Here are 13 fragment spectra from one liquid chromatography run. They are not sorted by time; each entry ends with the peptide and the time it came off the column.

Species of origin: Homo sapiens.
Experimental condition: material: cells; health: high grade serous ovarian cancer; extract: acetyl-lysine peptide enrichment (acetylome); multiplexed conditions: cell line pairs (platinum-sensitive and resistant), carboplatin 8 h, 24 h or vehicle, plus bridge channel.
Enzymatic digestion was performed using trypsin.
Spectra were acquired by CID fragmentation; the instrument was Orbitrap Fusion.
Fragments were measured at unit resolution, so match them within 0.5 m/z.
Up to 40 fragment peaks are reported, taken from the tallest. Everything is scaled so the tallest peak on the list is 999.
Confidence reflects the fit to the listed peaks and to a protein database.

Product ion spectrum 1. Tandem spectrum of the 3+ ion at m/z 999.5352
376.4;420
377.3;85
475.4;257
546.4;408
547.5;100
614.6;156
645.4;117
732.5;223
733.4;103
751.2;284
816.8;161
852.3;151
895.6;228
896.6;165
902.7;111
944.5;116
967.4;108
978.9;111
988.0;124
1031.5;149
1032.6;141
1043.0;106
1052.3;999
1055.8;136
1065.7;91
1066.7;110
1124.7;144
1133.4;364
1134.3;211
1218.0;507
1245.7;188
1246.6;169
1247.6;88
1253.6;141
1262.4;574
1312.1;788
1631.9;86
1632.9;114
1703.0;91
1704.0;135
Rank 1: [+229.1629]-DQTDDQVTIDSALATQK[+42.0106]YSVAVK[+229.1629] - high
Assignments: 376.4: y1+, 475.4: y2+, 546.4: y3+, 645.4: y4+, 732.5: y5+, 895.6: y6+, 1065.7: y7+, 1031.5: b7+, 1245.7: b9+, 1631.9: b13+, 816.8: b13++, 1703.0: b14+, 852.3: b14++, 902.7: b15++, 1133.4: b18++, 1043.0: b17-NH3++ or b17-H2O++, 377.3: y1+ 13C, 547.5: y3+ 13C, 733.4: y5+ 13C, 896.6: y6+ 13C, 1246.6: b9+ 13C
tR = 98.7 min

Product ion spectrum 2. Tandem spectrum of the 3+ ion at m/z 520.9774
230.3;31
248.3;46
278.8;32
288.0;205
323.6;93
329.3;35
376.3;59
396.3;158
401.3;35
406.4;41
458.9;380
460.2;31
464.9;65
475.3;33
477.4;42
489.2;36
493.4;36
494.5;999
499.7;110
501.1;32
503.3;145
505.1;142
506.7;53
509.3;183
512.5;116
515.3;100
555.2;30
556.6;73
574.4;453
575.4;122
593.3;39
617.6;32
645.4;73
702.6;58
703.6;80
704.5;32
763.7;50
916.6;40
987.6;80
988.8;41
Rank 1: [+229.1629]-TAMAAAK[+42.0106]APTK[+229.1629] - high
Assignments: 376.3: y1+, 477.4: y2+, 574.4: y3+, 288.0: y3++, 645.4: y4+, 323.6: y4++, 916.6: b7+, 458.9: b7++, 987.6: b8+, 494.5: b8++, 593.3: b10++, 329.3: b5-H2O++, 575.4: y3+ 13C
tR = 40.4 min

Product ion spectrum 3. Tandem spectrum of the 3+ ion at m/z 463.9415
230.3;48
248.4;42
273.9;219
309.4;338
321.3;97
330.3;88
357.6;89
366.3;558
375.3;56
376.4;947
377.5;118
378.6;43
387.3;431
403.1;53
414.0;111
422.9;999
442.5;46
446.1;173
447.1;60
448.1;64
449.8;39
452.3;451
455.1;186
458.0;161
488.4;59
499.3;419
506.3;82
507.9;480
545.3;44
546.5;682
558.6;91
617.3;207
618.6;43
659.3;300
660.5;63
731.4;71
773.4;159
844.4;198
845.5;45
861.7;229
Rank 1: [+229.1629]-MPSDLAK[+42.0106]K[+229.1629] - fairly high
Assignments: 376.4: y1+, 546.5: y2+, 273.9: y2++, 617.3: y3+, 309.4: y3++, 545.3: b3+, 773.4: b5+, 387.3: b5++, 844.4: b6+, 422.9: b6++, 507.9: b7++, 506.3: y7-H2O++, 414.0: b6-H2O++, 377.5: y1+ 13C
tR = 13.7 min

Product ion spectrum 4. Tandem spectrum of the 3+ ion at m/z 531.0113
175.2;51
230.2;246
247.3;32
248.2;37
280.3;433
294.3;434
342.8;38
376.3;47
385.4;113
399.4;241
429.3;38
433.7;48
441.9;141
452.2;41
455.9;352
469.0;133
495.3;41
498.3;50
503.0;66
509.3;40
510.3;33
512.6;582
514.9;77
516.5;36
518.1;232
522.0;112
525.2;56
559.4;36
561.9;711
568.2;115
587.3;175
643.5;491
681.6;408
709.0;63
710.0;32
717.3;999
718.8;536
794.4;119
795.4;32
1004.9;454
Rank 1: [+229.1629]-K[+229.1629]PLILVYMR - high
Assignments: 175.2: y1+, 469.0: y3+, 568.2: y4+, 681.6: y5+, 794.4: y6+, 503.0: y8++, 587.3: b1+, 294.3: b1++, 342.8: b2++, 399.4: b3++, 455.9: b4++, 512.6: b5++, 561.9: b6++, 643.5: b7++, 709.0: b8++, 452.2: y3-NH3+, 559.4: a1+, 525.2: precursor-H2O+++, 795.4: y6+ 13C
tR = 91.2 min

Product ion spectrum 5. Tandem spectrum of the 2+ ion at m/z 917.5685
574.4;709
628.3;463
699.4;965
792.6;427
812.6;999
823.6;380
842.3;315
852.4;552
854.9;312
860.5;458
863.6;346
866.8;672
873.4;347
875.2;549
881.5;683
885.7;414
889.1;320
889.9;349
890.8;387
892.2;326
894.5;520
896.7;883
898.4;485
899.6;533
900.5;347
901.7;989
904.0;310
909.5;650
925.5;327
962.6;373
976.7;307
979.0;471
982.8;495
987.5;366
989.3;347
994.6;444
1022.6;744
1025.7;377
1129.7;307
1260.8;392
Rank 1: [+229.1629]-TALLAIIGFMPTK[+229.1629] - high
Assignments: 574.4: y3+, 852.4: y5+, 909.5: y6+, 1022.6: y7+, 628.3: b4+, 699.4: b5+, 812.6: b6+, 982.8: b8+, 1129.7: b9+, 1260.8: b10+
tR = 173.4 min

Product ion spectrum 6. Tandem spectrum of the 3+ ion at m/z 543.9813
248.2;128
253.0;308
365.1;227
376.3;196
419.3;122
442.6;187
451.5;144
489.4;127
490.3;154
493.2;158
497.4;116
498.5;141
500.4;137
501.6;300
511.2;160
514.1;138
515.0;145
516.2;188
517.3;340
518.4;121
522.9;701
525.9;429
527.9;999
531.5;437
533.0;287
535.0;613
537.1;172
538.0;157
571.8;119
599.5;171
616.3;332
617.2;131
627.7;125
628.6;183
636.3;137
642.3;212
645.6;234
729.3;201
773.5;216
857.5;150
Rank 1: [+229.1629]-WSLLQQQK[+42.0106]TAR - high
Assignments: 517.3: y4+, 773.5: y6+, 451.5: y7++, 616.3: b3+, 729.3: b4+, 857.5: b5+, 493.2: b6++, 642.3: b8++, 518.4: y4+ 13C, 617.2: b3+ 13C
tR = 70.5 min

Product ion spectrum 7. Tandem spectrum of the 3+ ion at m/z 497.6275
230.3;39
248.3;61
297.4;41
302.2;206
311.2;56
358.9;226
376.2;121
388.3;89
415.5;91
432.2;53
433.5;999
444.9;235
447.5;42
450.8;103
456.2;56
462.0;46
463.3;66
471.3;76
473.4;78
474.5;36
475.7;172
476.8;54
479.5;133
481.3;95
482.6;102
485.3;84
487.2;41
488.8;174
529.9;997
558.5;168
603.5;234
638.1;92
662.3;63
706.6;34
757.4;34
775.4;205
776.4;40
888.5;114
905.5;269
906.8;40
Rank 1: [+229.1629]-DDAMLLK[+42.0106]GK[+229.1629] - high
Assignments: 376.2: y1+, 433.5: y2+, 603.5: y3+, 302.2: y3++, 358.9: y4++, 415.5: y5++, 481.3: y6++, 662.3: b4+, 775.4: b5+, 388.3: b5++, 888.5: b6+, 444.9: b6++, 529.9: b7++, 558.5: b8++, 757.4: b5-H2O+, 432.2: a2+, 776.4: b5+ 13C
tR = 67.1 min

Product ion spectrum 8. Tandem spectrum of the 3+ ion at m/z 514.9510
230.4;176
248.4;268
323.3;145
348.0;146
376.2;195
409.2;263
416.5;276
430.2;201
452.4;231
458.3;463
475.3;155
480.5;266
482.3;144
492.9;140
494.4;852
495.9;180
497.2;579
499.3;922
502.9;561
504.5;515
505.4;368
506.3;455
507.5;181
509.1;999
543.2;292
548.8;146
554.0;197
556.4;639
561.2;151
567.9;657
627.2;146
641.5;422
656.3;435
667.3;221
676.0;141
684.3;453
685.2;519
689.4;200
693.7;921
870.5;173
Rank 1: [+229.1629]-RSSIWQFFSR - high
Assignments: 409.2: y3+, 556.4: y4+, 684.3: y5+, 870.5: y6+, 430.2: b5++, 494.4: b6++, 567.9: b7++, 641.5: b8++, 685.2: b9++, 667.3: y5-NH3+, 543.2: b3-NH3+, 676.0: b9-H2O++, 509.1: precursor-H2O+++
tR = 89.3 min

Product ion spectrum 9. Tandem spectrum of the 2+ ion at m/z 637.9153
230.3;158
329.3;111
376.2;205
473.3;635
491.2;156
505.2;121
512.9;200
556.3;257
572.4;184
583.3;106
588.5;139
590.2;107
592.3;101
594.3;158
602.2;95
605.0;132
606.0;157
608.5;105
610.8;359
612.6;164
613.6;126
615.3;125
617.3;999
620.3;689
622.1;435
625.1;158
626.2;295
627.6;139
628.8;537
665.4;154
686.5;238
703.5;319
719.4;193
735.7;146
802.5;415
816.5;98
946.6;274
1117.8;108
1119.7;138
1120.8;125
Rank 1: [+229.1629]-VGK[+42.0106]FVPK[+229.1629] - high
Assignments: 376.2: y1+, 473.3: y2+, 572.4: y3+, 719.4: y4+, 946.6: y6+, 329.3: b1+, 556.3: b3+, 703.5: b4+, 802.5: b5+, 628.8: precursor-H2O++
tR = 62.5 min

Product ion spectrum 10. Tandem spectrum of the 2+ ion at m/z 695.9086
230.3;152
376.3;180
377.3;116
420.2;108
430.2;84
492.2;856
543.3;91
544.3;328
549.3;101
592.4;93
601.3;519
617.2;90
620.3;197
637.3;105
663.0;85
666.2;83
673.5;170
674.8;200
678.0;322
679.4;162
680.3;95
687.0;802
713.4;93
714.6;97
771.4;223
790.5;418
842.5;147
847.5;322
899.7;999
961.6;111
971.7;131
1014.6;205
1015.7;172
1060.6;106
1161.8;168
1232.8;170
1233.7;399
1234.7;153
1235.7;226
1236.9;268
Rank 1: [+229.1629]-FDGAK[+42.0106]GPAK[+229.1629] - high
Assignments: 376.3: y1+, 544.3: y3+, 601.3: y4+, 771.4: y5+, 842.5: y6+, 899.7: y7+, 1014.6: y8+, 492.2: b2+, 549.3: b3+, 620.3: b4+, 790.5: b5+, 847.5: b6+, 430.2: y2-NH3+, 687.0: precursor-H2O++
tR = 39.9 min

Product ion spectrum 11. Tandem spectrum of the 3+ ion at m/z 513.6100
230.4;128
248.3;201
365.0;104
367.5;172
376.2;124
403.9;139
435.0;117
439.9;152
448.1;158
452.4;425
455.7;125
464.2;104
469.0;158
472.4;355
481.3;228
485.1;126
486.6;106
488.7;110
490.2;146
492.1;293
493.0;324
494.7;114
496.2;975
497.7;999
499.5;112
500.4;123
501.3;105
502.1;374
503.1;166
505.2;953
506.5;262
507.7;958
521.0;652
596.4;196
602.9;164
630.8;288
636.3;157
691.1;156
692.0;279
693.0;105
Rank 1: [+229.1629]-NHDHK[+42.0106]MEK[+229.1629] - high
Assignments: 376.2: y1+, 505.2: y2+, 636.3: y3+, 403.9: y4++, 472.4: y5++, 481.3: b2+, 596.4: b3+, 367.5: b4++, 452.4: b5++, 507.7: precursor-H2O+++
tR = 10.1 min

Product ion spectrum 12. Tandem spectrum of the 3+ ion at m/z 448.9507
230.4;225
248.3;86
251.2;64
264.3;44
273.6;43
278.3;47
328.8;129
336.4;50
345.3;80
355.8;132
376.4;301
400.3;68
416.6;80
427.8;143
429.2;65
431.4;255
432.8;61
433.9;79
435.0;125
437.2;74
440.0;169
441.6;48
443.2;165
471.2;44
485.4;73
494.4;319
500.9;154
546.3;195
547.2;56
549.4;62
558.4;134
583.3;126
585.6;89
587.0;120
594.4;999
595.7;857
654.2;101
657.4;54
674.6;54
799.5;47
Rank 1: [+229.1629]-DRVAQK[+42.0106]K[+229.1629] - high
Assignments: 376.4: y1+, 546.3: y2+, 674.6: y3+, 500.9: y6++, 345.3: b1+, 251.2: b2++, 336.4: b4++, 799.5: b5+, 400.3: b5++, 485.4: b6++, 657.4: y3-NH3+, 583.3: b3-NH3+, 443.2: precursor-H2O+++, 547.2: y2+ 13C
tR = 12.7 min

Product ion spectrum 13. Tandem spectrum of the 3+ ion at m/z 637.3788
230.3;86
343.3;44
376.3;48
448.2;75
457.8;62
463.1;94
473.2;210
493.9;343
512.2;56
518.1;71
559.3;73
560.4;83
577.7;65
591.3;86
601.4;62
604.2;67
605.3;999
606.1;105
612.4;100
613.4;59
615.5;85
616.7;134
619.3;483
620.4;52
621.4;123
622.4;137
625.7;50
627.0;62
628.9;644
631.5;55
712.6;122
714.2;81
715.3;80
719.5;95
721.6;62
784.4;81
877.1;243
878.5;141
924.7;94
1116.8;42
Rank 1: [+229.1629]-LSGNNRDPALK[+42.0106]PK[+229.1629] - high
Assignments: 376.3: y1+, 473.2: y2+, 924.7: y6+, 463.1: y6++, 712.6: y10++, 784.4: y12++, 343.3: b1+, 601.4: b4+, 493.9: b7++, 577.7: b9++, 719.5: b11++, 631.5: precursor-H2O+++
tR = 41.7 min